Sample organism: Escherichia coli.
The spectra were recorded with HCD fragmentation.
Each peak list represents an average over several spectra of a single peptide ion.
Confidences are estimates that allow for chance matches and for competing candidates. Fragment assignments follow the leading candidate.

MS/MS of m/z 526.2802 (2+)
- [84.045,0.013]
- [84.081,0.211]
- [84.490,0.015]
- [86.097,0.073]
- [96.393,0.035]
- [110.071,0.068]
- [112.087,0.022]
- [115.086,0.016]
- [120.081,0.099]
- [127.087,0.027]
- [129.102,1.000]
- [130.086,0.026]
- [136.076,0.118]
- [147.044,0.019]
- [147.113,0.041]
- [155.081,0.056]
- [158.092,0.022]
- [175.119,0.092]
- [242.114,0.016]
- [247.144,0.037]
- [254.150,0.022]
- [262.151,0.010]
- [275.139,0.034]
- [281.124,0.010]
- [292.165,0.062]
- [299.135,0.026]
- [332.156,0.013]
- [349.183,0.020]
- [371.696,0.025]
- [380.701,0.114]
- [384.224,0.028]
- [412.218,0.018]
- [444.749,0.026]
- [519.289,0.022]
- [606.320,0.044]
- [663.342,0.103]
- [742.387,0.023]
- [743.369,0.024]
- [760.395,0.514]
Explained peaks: imm K-NH3 = 84.081, imm L/I = 86.097, imm R-NH3 = 112.087, PG-CO internal = 127.087, imm Y = 136.076, PG internal = 155.081, y1-NH3+ = 158.092, y1+ = 175.119, PGS internal = 242.114, y2+ = 262.151, b2-NH3+ = 275.139, b2+ = 292.165, PGSG internal = 299.135, y3-NH3+ = 332.156, y3+ = 349.183, y8-H2O++ = 371.696, y8++ = 380.701, PGSGI internal = 412.218, y9++ = 444.749, y5+ = 519.289, y6+ = 606.320, y7+ = 663.342, y8-H2O+ = 742.387, y8-NH3+ = 743.369, y8+ = 760.395
Sequences that fit: {"YKPGSGISSR": "99%"}
Modifications: none | Formula: C45H74N14O15 | Cleavages seen: 8 of 9 | From protein: Signal transduction histidine-protein kinase BarA (barA, P0AEC5)